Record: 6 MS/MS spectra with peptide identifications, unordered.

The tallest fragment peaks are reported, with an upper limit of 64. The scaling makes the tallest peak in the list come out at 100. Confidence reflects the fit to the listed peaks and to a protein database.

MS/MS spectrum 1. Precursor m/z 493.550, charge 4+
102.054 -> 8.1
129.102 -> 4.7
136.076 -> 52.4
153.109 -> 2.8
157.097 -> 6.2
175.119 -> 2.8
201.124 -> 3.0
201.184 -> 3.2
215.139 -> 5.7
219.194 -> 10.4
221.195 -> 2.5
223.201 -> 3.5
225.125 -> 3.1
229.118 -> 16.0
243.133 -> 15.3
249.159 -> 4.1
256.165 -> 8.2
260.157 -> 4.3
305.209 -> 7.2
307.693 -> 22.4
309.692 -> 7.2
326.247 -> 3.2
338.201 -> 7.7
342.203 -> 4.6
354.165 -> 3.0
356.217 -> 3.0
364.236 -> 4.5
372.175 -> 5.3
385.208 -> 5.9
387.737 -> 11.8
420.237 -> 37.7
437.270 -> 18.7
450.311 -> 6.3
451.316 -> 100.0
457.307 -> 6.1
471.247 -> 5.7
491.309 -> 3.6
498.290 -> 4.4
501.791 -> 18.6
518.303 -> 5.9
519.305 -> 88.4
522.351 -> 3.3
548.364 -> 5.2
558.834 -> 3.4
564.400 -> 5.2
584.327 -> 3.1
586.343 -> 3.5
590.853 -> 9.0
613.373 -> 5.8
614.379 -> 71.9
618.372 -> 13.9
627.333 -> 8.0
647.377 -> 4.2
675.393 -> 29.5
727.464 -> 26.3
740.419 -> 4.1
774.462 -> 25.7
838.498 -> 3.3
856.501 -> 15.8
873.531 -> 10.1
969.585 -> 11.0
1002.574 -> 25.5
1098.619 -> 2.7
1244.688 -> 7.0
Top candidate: [+304.2054]-DVVGVVELELYK[+304.2054] - 0.90
Matched intensity: 78%
Bonds covered: 11 of 11
Species: Phaeodactylum tricornutum
Identified fragments:
451.316: y1 +K[+304.2054]
614.379: y2 +Y
307.693: y2^2
727.464: y3 +L
364.236: y3^2
856.501: y4 +E
969.585: y5 +L
1098.619: y6 +E
420.237: b1 +[+304.2054]-D
519.305: b2 +V
618.372: b3 +V
675.393: b4 +G
774.462: b5 +V
873.531: b6 +V
1002.574: b7 +E
1244.688: b9 +LE
838.498: y4-H2O
491.309: a2
129.102: internal VG-CO
157.097: internal VG
201.124: internal VE-CO
215.139: internal EL-CO
229.118: internal VE
243.133: internal EL
256.165: internal VVG
342.203: internal VEL
354.165: internal ELE-H2O
356.217: internal LEL
372.175: internal ELE
385.208: internal GVVE
102.054: imm(E)
136.076: imm(Y)
305.209: tag ion

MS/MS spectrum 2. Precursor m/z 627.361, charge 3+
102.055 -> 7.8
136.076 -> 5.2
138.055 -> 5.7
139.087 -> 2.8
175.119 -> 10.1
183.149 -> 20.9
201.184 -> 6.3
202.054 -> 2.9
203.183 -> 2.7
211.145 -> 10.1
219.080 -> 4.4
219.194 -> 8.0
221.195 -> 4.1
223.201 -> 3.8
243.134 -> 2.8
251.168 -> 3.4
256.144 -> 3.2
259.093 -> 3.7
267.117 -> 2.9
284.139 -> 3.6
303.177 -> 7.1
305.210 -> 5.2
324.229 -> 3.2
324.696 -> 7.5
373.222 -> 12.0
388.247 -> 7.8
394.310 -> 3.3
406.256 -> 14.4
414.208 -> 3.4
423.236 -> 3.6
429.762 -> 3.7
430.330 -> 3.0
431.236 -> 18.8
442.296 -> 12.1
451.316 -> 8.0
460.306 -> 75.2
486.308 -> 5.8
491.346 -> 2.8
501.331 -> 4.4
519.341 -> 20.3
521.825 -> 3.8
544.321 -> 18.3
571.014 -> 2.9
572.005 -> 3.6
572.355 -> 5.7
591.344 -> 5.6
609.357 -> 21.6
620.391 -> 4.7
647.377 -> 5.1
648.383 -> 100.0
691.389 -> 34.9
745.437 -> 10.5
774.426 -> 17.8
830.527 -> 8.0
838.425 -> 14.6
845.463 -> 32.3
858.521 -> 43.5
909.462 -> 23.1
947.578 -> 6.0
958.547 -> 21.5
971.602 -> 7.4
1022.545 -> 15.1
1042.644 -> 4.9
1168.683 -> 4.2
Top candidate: [+304.2054]-TLEPILAM[+15.9949]FIQQR - 0.99
Matched intensity: 66%
Bonds covered: 12 of 12
Species: Phaeodactylum tricornutum
Identified fragments:
175.119: y1 +R
303.177: y2 +Q
431.236: y3 +Q
544.321: y4 +I
691.389: y5 +F
838.425: y6 +M[+15.9949]
909.462: y7 +A
1022.545: y8 +L
406.256: b1 +[+304.2054]-T
519.341: b2 +L
648.383: b3 +E
745.437: b4 +P
858.521: b5 +I
971.602: b6 +L
1042.644: b7 +A
414.208: y3-NH3
774.426: y6-CH4SO
845.463: y7-CH4SO
958.547: y8-CH4SO
1168.683: y10-CH4SO
501.331: b2-H2O
491.346: a2
620.391: a3
830.527: a5
183.149: internal PI-CO
211.145: internal PI
219.080: internal AM[+15.9949]
243.134: internal LE
324.229: internal PIL
102.055: imm(E)
305.210: tag ion

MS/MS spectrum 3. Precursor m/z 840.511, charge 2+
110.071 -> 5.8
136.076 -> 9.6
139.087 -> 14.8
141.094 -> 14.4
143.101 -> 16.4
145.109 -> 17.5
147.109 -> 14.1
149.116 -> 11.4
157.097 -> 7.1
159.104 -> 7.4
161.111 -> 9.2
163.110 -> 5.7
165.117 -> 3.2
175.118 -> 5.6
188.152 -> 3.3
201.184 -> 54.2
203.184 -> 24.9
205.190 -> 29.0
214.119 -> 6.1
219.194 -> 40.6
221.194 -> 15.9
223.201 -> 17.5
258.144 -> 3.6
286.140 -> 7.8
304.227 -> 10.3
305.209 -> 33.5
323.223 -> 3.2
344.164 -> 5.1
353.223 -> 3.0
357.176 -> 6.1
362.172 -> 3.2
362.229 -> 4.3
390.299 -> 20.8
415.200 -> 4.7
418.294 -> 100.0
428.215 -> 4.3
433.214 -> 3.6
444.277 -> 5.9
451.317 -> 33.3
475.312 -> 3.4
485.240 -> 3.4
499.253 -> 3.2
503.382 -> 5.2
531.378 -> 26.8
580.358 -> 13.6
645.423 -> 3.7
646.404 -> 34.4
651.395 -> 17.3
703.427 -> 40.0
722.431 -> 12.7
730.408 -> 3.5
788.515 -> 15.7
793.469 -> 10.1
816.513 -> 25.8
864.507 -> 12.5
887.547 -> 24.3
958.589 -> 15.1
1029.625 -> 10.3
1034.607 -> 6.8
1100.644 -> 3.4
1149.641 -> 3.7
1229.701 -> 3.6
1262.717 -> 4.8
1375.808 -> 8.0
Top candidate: [+304.2054]-LIDGIAAAAEK[+304.2054] - 0.99
Matched intensity: 55%
Bonds covered: 10 of 10
Species: Phaeodactylum tricornutum
Identified fragments:
451.317: y1 +K[+304.2054]
580.358: y2 +E
651.395: y3 +A
722.431: y4 +A
793.469: y5 +A
864.507: y6 +A
1034.607: y8 +GI
1149.641: y9 +D
1262.717: y10 +I
418.294: b1 +[+304.2054]-L
531.378: b2 +I
646.404: b3 +D
703.427: b4 +G
816.513: b5 +I
887.547: b6 +A
958.589: b7 +A
1029.625: b8 +A
1229.701: b10 +AE
390.299: a1
503.382: a2
788.515: a5
214.119: internal AAA
286.140: internal IDG
357.176: internal DGIA
305.209: tag ion

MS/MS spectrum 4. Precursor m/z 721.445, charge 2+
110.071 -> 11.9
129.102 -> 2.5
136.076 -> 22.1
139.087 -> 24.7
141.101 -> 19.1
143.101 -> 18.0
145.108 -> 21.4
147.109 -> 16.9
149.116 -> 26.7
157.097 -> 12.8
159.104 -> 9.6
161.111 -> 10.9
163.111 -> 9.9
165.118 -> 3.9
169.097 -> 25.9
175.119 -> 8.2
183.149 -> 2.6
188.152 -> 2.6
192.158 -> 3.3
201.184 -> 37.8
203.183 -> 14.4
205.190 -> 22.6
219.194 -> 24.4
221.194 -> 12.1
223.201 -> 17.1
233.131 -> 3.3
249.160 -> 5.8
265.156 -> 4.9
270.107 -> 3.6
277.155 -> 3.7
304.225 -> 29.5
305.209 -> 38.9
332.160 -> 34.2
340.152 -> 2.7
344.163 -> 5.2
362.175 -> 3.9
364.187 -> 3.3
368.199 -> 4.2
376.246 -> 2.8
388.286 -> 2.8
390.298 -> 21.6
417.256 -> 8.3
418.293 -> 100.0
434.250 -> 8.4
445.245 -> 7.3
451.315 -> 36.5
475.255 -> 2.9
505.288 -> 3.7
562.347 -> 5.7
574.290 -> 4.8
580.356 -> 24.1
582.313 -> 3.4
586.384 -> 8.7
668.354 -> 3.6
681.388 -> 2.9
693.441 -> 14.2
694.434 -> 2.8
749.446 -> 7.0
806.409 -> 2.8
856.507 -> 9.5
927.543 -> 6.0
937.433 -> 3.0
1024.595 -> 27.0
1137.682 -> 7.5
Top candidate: [+304.2054]-LPAYIEK[+304.2054] - 0.99
Matched intensity: 43%
Bonds covered: 6 of 6
Species: Phaeodactylum tricornutum
Identified fragments:
451.315: y1 +K[+304.2054]
580.356: y2 +E
693.441: y3 +I
856.507: y4 +Y
927.543: y5 +A
1024.595: y6 +P
418.293: b1 +[+304.2054]-L
586.384: b3 +PA
749.446: b4 +Y
562.347: y2-H2O
390.298: a1
332.160: internal PAY
445.245: internal PAYI
136.076: imm(Y)
305.209: tag ion

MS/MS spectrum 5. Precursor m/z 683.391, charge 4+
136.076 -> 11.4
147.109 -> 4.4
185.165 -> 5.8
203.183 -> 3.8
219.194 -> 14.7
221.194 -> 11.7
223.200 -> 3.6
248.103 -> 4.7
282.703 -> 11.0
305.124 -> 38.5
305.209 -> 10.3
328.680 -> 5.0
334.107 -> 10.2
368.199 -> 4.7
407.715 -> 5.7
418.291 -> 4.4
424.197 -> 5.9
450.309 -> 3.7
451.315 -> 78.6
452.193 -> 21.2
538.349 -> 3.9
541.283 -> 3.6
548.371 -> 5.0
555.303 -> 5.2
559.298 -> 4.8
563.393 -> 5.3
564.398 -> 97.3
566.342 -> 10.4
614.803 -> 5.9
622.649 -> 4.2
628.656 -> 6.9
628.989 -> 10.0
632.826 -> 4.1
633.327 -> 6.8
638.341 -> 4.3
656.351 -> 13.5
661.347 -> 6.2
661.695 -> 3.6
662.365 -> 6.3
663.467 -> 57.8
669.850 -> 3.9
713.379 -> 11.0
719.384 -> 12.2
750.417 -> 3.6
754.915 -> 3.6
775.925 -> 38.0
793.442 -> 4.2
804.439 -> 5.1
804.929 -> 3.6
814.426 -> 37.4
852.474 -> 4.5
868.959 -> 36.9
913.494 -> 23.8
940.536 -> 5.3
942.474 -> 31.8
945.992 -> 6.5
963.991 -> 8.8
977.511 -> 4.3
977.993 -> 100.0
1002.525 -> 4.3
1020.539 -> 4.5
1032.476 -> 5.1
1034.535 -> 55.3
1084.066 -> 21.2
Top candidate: [+304.2054]-SYTPVTDNRVLGEM[+15.9949]ALVIK[+304.2054] - 0.99
Matched intensity: 63%
Bonds covered: 13 of 18
Species: Phaeodactylum tricornutum
Identified fragments:
451.315: y1 +K[+304.2054]
564.398: y2 +I
282.703: y2^2
663.467: y3 +V
555.303: b2 +[+304.2054]-SY
656.351: b3 +T
852.474: b5 +PV
669.850: b9^2
719.384: b10^2 +V
775.925: b11^2 +L
804.439: b12^2 +G
868.959: b13^2 +E
942.474: b14^2 +M[+15.9949]
977.993: b15^2 +A
1034.535: b16^2 +L
1084.066: b17^2 +V
638.341: b3-H2O
334.107: internal GEM[+15.9949]
136.076: imm(Y)
305.209: tag ion

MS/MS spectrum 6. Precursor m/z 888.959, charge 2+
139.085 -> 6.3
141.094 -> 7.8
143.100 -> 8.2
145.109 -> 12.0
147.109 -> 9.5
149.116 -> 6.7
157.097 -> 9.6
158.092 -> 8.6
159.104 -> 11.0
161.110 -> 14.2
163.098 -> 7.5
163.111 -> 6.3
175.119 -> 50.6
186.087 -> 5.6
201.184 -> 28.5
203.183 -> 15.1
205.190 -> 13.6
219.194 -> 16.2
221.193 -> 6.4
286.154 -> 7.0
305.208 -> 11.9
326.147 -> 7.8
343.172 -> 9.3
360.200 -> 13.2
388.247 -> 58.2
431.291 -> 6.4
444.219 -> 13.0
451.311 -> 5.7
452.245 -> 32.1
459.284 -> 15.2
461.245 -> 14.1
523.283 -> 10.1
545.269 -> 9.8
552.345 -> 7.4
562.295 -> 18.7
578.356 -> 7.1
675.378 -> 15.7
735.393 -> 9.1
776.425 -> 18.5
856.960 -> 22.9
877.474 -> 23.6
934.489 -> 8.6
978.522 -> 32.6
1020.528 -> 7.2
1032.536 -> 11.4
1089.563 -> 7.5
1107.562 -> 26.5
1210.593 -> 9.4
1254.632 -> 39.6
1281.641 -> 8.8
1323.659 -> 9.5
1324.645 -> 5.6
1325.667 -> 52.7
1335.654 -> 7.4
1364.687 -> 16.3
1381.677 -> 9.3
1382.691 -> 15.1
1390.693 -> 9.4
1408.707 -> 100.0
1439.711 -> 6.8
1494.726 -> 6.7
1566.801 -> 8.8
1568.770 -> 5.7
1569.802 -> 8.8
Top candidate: [+304.2054]-M[+15.9949]AFETTTITTGQR - 0.99
Matched intensity: 46%
Bonds covered: 11 of 12
Species: Phaeodactylum tricornutum
Identified fragments:
175.119: y1 +R
360.200: y3 +GQ
461.245: y4 +T
562.295: y5 +T
675.378: y6 +I
776.425: y7 +T
877.474: y8 +T
978.522: y9 +T
1107.562: y10 +E
1254.632: y11 +F
1325.667: y12 +A
452.245: b1 +[+304.2054]-M[+15.9949]
523.283: b2 +A
158.092: y1-NH3
286.154: y2-NH3
343.172: y3-NH3
444.219: y4-NH3
545.269: y5-NH3
1089.563: y10-H2O
459.284: b2-CH4SO
735.393: b4-CH4SO
856.960: precursor-CH4SO^2
186.087: internal GQ

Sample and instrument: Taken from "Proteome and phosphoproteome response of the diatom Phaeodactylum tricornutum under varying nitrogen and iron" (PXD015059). Taxon: Phaeodactylum tricornutum. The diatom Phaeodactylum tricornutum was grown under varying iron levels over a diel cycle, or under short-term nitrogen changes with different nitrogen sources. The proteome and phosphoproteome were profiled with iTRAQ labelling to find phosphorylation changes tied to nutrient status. Proteins were digested with trypsin. Instrument of acquisition: LTQ Orbitrap Velos.